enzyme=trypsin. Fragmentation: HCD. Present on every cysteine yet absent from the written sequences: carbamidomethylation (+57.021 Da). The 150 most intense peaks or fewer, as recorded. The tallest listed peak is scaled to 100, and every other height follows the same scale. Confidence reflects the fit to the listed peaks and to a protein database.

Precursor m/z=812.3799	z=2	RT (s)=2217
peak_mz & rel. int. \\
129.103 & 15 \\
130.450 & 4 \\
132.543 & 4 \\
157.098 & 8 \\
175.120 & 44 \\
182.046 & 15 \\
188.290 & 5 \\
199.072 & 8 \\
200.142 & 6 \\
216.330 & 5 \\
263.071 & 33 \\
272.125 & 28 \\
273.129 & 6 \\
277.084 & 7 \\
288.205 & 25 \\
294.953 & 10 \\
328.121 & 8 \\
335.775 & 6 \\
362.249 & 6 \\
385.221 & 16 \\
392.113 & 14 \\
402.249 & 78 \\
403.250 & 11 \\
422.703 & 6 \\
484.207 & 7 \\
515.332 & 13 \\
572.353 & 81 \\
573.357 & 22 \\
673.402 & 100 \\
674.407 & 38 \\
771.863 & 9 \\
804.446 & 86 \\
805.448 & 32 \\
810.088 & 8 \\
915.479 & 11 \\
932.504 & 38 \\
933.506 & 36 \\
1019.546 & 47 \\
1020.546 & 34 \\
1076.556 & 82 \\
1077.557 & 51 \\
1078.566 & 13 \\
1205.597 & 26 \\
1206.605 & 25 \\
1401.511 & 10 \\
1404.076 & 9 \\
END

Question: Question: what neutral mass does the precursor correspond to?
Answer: 1622.745 Da. Working: subtract the proton mass 1.00728 from the m/z, then multiply by 2.

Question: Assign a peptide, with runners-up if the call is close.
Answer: GVDM[+15.9949]EGSQMTGINLR (99%)

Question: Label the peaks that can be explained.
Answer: 129.103: a2, 157.098: b2, 175.120: y1, 263.071: internal DM[+15.9949], 272.125: b3, 273.129: b3 13C, 277.084: internal M[+15.9949]E, 288.205: y2, 385.221: y3-NH3, 392.113: internal DM[+15.9949]E, 402.249: y3, 403.250: y3 13C, 484.207: b5-CH4SO, 515.332: y4, 572.353: y5, 573.357: y5 13C, 673.402: y6, 674.407: y6 13C, 804.446: y7, 805.448: y7 13C, 915.479: y8-NH3, 932.504: y8, 933.506: y8 13C, 1076.556: y10, 1077.557: y10 13C, 1078.566: y10 13C2, 1205.597: y11, 1206.605: y11 13C

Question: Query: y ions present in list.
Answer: y1, y2, y3, y4, y5, y6, y7, y8, y10 and y11.